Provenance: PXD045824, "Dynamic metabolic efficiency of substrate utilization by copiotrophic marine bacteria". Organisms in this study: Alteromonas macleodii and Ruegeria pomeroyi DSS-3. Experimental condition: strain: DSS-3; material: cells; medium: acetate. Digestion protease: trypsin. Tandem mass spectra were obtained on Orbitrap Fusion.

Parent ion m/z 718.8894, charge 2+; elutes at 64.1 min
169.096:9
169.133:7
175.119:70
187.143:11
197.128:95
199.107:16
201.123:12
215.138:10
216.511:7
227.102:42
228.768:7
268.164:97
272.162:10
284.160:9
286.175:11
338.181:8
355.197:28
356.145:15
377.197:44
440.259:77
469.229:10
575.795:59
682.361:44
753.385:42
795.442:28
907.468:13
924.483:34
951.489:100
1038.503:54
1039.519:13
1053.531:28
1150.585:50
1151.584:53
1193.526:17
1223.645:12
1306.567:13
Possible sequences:
  LTALSPTPPPATDR 90%
Precursor error: -2.0 ppm
Intensity explained: 54%
Bonds covered: 6 of 13
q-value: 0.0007
Protein's organism: Ruegeria pomeroyi
Stretches of unproven order: L1-T2, P6-T7, P8-D13
Labelled peaks: 169.096 [internal-PA] | 175.119 [y1] | 187.143 [a2] | 197.128 [b2-18] | 199.107 [internal-PT] | 201.123 [internal-LS] | 215.138 [b2] | 268.164 [b3-18] | 286.175 [b3] | 377.197 [y7(2+)] | 753.385 [y7] | 951.489 [y9] | 1038.503 [y10] | 1151.584 [y11]
Probable co-eluting peptide: LTAPEELNQPPAR, charge 2, m/z 718.38; its peaks: 440.259 [y4] | 682.361 [y6] | 795.442 [y7] | 924.483 [y8] | 1053.531 [y9] | 1150.585 [y10]